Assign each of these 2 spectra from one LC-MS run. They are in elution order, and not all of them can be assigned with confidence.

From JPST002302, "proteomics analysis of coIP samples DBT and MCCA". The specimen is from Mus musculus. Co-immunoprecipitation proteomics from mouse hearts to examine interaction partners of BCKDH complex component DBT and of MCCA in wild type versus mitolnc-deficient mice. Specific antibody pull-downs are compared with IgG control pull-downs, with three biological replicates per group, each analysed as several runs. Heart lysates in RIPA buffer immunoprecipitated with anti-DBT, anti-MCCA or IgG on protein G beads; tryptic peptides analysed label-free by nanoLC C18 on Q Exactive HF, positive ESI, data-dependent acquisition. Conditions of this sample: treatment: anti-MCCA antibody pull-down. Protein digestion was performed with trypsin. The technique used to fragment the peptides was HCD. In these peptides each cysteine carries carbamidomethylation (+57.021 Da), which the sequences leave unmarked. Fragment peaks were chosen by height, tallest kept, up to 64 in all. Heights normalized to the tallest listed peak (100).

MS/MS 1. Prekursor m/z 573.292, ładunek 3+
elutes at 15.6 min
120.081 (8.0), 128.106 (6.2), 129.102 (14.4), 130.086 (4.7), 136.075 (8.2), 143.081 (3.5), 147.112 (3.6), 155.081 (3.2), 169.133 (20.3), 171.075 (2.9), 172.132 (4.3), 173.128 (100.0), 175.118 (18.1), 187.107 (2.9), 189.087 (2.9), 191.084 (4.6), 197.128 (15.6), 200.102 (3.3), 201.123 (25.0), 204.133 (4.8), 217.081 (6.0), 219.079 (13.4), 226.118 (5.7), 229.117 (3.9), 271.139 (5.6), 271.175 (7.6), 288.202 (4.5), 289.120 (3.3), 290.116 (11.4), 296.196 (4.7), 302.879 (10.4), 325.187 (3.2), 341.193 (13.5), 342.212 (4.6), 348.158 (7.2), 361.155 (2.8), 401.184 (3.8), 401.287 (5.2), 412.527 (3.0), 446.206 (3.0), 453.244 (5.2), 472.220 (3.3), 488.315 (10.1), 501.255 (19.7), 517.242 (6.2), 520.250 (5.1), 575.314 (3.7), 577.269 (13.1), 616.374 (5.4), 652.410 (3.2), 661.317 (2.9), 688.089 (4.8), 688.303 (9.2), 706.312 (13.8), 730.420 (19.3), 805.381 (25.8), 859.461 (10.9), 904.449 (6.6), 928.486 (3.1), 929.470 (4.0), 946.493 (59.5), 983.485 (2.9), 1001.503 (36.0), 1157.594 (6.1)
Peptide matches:
  SIM[Oxidation]AAAGVPVVEGYH[Oxidation]GK: 0.40
Assigned peaks:
y1: 147.112
y2: 204.133
y4: 520.250
y5: 577.269
y6: 706.312
y7: 805.381
y8: 904.449
y9: 1001.503
y9 2+: 501.255
y11: 1157.594
b2: 201.123
b3: 348.158
y1-H2O: 129.102
y1-NH3: 130.086
y2-NH3: 187.107
y6-H2O: 688.303
y9-H2O: 983.485
b4-H2O: 401.184
b5-H2O: 472.220
a2: 173.128
int AA: 143.081
int VP-CO: 169.133
int M[Oxidation]A-CO: 191.084
int VP: 197.128
int AAG: 200.102
int M[Oxidation]A: 219.079
int VE: 229.117
int AAAG: 271.139
int M[Oxidation]AA: 290.116
int VPV: 296.196
int AGVP: 325.187
int M[Oxidation]AAA: 361.155
imm Y: 136.075

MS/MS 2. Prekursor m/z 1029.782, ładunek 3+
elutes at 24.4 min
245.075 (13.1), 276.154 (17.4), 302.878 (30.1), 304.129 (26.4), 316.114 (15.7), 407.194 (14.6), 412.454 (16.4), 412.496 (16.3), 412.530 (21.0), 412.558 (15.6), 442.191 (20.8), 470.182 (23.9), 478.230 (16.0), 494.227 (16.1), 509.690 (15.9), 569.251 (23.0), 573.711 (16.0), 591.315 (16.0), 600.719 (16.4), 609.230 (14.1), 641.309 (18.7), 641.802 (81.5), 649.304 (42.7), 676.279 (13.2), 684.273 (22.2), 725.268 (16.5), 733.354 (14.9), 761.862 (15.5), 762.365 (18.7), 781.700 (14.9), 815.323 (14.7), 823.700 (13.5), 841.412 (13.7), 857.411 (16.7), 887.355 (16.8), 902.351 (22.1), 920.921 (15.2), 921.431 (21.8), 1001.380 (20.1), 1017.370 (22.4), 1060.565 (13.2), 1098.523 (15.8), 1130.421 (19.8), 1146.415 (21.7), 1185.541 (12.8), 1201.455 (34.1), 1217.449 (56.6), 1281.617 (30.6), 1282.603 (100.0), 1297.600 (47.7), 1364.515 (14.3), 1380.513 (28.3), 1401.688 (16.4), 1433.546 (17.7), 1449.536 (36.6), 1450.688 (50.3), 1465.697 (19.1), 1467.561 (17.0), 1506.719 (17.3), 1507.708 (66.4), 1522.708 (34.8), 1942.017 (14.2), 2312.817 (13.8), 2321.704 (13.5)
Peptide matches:
  NSMHVDM[Oxidation]ADEAYSIGPAPSQ[Deamidated]QSYLAMEK: 0.50
  NSMHVDM[Oxidation]ADEAYSIGPAPSQQ[Deamidated]SYLAMEK: 0.50
The doubt is over which residue is modified.
Protein match: Methylcrotonoyl-CoA carboxylase subunit alpha, mitochondrial (Mccc1, Q99MR8); Protein positions: 81-108
Assigned peaks (first sequence):
y2: 276.154
y3: 407.194
y4: 478.230
y5: 591.315
y7: 841.412
y9: 1098.523
y10: 1185.541
y11: 1282.603
y11 2+: 641.802
y13: 1450.688
y14: 1507.708
b4: 470.182
b5: 569.251
b6: 684.273
b8: 902.351
b9: 1017.370
b10: 1146.415
b10 2+: 573.711
b11: 1217.449
b11 2+: 609.230
b12: 1380.513
b13: 1467.561
b11-NH3 2+: 600.719
b13-H2O: 1449.536
b13-H2O 2+: 725.268
int DE: 245.075
int ADE: 316.114
int PSQ[Deamidated]Q: 442.191